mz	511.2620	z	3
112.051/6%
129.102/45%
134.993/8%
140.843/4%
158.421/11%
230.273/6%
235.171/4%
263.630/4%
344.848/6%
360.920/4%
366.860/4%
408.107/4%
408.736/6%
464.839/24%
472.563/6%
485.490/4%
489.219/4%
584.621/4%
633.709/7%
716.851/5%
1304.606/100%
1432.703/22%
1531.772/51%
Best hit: VKEEDDIEAATRR
Confidence in the match: 90%
Alternatives: none in contention
Intensity explained: 54% | Backbone bonds with an ion: 3 of 12 | Precursor neutral mass: 1530.764 Da
Ion assignments:
408.736  y7++
716.851  y12++
1304.606  y11
1432.703  y12
1531.772  prec

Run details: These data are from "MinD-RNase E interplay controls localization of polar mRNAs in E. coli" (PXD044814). The analysed material came from Escherichia coli. Sample conditions: strain: chi1488 (minicell-producing); material: minicells (cell poles); extract: anti-GFP pull-down of MS2-GFP-bound RNA, on-bead tryptic digest. Proteolytic enzyme: trypsin. The mass spectrometer was Q Exactive Plus. Charge deconvolution was applied to those fragments whose charge was readable.